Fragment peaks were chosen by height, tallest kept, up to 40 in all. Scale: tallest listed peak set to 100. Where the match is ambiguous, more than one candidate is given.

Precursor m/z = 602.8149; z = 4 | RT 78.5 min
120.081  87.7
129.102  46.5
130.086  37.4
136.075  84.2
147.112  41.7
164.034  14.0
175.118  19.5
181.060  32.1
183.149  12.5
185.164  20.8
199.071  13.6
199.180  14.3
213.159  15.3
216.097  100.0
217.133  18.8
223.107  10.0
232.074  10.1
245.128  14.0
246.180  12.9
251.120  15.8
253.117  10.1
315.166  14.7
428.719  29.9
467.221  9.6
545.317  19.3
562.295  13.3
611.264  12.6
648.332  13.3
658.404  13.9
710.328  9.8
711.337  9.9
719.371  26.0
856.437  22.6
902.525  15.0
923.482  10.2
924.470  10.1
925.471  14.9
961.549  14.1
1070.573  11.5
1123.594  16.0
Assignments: imm F 120.08, y1-H2O 129.10, y1-NH3 130.09, y1 147.11, int(VL-CO) 185.16, b2-NH3 199.07, int(VL) 213.16, b2 216.10, int(FP-CO) 217.13, int(FP) 245.13, y2 246.18, b3 315.17, y8²⁺ 428.72, int(SLHE) 467.22, y11²⁺ 562.30, y6 648.33, y7 719.37, y8 856.44, y11 1123.59
Likeliest peptide: SQVLLSLHEMFPAVHAAEMAVK 0.90
Modifications: none | Calculated monoisotopic mass: 2407.2392 Da | Precursor error: -3.6 ppm | Intensity explained: 60% | Bond coverage: 8 of 21 | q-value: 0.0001 | Protein: Tetratricopeptide repeat protein 33 (Ttc33, Q9D6K7) | Precursor neutral mass: 2407.230 Da

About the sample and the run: Species: Mus musculus. Recorded for this sample: material: male germ cells; fraction: fraction 5. enzyme=trypsin. Measured on Q Exactive HF (HCD).